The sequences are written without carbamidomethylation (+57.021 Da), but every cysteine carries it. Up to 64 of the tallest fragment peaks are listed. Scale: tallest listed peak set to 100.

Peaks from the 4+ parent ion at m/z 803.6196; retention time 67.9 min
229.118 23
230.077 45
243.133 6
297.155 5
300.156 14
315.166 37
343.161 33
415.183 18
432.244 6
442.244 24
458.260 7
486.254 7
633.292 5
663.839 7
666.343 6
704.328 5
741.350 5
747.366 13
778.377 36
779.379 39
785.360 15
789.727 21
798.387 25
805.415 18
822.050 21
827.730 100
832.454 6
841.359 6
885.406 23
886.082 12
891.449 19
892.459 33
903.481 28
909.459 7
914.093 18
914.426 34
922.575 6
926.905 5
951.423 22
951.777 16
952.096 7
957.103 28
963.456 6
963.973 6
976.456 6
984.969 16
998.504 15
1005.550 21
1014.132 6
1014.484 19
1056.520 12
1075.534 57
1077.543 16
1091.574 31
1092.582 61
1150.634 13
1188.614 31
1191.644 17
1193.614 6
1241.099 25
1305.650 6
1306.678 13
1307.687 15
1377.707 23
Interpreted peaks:
- 832.45: y7
- 903.48: y8 +A
- 1075.53: y10 +GD
- 1188.61: y11 +L
- 998.50: y17²⁺
- 1241.10: y22²⁺
- 827.73: y22³⁺
- 914.09: y25³⁺ +SGD
- 957.10: y26³⁺ +E
- 230.08: b2 +[Carbamyl]-EG
- 343.16: b3 +I
- 1307.69: y12-H2O
- 315.17: a3
- 914.43: y25³⁺ 13C
Top candidate: [Carbamyl]-EGIESGDPGTDDGRFYFHLGDAMQRVGNK (prob. 90%)
Modifications: carbamylation on the N-terminus
Elemental formula: C136H203N41O48S
Calculated monoisotopic mass: 3210.4425 Da
Share of listed intensity explained: 38%
Bond coverage: 9 of 28
Taxon: Homo sapiens
Residues the ladder does not order: E1-G2, S5-D7, P8-D12, G13-H18, G20-D21, M23-K29
Apparently also in the isolation window: VEADVSLLSMQGDLK, charge 2, m/z 802.92; its peaks: b2 229.12, b3 300.16, b4 415.18, y4 432.24, y7 778.38, y10 1091.57

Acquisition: The sample under study is from Homo sapiens. Recorded for this sample: strain: U2OS; treatment: hydroxyurea; time: 24 h; extract: His10-SUMO-2 conjugate purification (denaturing). Digestion protease: trypsin. Note that fragmentation was by HCD.